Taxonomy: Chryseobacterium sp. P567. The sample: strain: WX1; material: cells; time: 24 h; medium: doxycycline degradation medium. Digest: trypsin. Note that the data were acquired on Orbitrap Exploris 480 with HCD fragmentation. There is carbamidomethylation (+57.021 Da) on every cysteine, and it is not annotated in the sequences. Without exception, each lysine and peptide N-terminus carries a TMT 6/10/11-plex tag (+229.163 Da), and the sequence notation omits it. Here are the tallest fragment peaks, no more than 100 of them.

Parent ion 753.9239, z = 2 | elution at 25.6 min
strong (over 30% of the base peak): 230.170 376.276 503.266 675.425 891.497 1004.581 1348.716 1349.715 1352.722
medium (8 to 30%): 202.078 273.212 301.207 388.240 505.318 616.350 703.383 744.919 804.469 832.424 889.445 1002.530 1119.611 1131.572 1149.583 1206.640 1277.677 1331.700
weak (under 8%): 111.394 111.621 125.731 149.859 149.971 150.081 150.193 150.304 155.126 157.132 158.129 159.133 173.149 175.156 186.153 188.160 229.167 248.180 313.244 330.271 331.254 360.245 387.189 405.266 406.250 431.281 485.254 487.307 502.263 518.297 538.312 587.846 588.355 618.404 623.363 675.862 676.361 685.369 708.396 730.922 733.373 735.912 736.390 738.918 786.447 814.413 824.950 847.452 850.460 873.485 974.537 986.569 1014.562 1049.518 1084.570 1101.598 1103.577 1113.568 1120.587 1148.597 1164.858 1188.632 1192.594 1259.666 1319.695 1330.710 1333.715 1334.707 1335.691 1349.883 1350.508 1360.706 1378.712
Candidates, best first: {"ASDISEGLEK": "99%"}
Mods: only the fixed ones | Monoisotopic mass: 1505.8343 Da | Mass error: -0.7 ppm | Bonds covered: 9 of 9 | Measured neutral mass: 1505.833 Da
Annotated peaks:
230.170 → whole tag
273.212 → a1
301.207 → b1
360.245 → a2
376.276 → y1
387.189 → int(ISEG)
388.240 → b2
485.254 → b3-H2O
487.307 → y2-H2O
503.266 → b3
505.318 → y2
588.355 → a4
616.350 → b4
618.404 → y3
675.425 → y4
685.369 → b5-H2O
703.383 → b5
744.919 → prec-H2O(2+)
804.469 → y5
814.413 → b6-H2O
832.424 → b6
873.485 → y6-H2O
889.445 → b7
891.497 → y6
974.537 → a8
986.569 → y7-H2O
1002.530 → b8
1004.581 → y7
1101.598 → y8-H2O
1103.577 → a9
1113.568 → b9-H2O
1119.611 → y8
1131.572 → b9
1188.632 → y9-H2O
1206.640 → y9